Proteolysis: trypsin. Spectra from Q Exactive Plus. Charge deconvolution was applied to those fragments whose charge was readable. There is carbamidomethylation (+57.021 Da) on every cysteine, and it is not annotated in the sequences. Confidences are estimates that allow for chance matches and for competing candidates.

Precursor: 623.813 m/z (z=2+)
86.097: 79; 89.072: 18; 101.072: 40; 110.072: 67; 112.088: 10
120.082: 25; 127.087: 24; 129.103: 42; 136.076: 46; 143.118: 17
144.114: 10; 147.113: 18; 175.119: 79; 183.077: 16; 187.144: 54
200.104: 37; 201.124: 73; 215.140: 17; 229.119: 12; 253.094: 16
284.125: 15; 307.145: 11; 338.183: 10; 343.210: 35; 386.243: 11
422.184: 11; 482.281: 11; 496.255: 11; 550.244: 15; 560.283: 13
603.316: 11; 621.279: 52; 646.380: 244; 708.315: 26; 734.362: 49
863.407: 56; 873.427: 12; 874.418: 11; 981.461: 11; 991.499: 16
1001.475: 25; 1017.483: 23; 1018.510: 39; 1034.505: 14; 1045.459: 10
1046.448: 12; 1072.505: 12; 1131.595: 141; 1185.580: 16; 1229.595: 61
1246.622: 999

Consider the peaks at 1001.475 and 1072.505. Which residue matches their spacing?
The separation is 71.030, consistent with alanine (A) at residue mass 71.037.

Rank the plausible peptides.
DIQEDFRPAR (99%)

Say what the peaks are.
1246.622 parent, 646.380 y5, 1131.595 y9, 175.119 y1, 86.097 immonium L/I, 201.124 a2, 101.072 immonium Q, 1018.510 y8, 343.210 y3, 120.082 immonium F, 1001.475 b8, 229.119 b2, 1072.505 b9, 873.427 y7-NH3, 482.281 y4-NH3, 112.088 immonium R-NH3

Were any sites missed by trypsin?
No missed sites.

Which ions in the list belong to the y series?
y1, y3, y5, y8 and y9.